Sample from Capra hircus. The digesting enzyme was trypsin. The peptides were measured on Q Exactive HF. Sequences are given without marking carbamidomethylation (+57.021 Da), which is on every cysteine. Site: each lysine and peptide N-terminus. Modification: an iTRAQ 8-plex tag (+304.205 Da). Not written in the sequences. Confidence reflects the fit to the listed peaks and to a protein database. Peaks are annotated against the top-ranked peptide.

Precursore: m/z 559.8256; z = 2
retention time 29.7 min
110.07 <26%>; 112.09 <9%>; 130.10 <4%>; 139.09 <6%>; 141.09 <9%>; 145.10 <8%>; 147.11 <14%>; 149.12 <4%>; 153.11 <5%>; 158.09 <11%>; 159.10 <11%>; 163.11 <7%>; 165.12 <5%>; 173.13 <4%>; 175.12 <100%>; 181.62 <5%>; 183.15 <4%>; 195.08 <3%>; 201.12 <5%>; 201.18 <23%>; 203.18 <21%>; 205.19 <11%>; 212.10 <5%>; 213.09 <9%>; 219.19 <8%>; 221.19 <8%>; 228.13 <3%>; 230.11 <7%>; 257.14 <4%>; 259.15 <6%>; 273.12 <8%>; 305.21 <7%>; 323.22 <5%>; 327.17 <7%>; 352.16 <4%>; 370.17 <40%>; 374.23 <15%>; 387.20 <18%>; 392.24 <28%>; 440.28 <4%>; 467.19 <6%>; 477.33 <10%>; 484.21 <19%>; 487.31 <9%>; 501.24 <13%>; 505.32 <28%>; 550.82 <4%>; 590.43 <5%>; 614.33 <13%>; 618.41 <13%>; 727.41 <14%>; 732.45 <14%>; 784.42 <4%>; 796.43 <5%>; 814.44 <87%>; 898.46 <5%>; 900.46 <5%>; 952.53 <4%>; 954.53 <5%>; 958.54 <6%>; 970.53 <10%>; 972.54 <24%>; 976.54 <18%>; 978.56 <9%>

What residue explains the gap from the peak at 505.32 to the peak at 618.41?
The match is leucine or isoleucine (L/I): gap 113.09, residue mass 113.08.

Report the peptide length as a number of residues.
Peptide length = 7 residues.

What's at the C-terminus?
R (arginine).

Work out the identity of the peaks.
* 175.12 = y1 +R
* 387.20 = y3 +PD
* 501.24 = y4 +N
* 614.33 = y5 +I
* 727.41 = y6 +L
* 392.24 = b1 +S
* 505.32 = b2 +L
* 618.41 = b3 +I
* 732.45 = b4 +N
* 158.09 = y1-NH3
* 273.12 = y2-NH3
* 370.17 = y3-NH3
* 484.21 = y4-NH3
* 487.31 = b2-H2O
* 477.33 = a2
* 550.82 = p-H2O^2
* 212.10 = internal NP
* 213.09 = internal PD
* 228.13 = internal IN
* 112.09 = imm(R-NH3)

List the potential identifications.
SLINPDR, high, 98%

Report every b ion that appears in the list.
b1, b2, b3 and b4.

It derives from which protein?
ATP-binding cassette sub-family E member 1 (ABCE1, A0A452F8U9), residues 261 to 267 (not unique: other genes encoding it, 3).